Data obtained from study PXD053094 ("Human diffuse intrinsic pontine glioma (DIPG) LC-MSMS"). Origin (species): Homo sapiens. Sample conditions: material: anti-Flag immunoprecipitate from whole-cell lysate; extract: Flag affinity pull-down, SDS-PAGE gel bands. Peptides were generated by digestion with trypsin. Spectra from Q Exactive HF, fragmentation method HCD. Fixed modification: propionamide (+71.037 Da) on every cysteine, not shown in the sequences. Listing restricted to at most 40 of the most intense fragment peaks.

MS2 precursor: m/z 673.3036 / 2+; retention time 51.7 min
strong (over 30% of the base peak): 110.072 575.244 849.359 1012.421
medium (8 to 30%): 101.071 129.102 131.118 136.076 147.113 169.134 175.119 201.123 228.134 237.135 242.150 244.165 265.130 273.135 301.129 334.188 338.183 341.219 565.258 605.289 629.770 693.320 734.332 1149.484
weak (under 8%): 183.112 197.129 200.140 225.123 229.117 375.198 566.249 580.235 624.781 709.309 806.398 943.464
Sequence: PVHYDETEAER (confident, 99%)
Modifications: none
Calculated monoisotopic mass: 1344.5946 Da
Error: -1.5 ppm
Intensity explained: 63%
Species: Homo sapiens
Residues the ladder does not order: T7-E8, A9-E10
Annotation: 575.244 y9++, 1012.421 y8, 110.072 H immonium, 849.359 y7, 175.119 y1, 1149.484 y9, 334.188 b3, 734.332 y6, 301.129 int HY, 169.134 a2, 273.135 int HY-CO, 237.135 int VH, 605.289 y5, 136.076 Y immonium, 624.781 y10++, 375.198 y3, 197.129 b2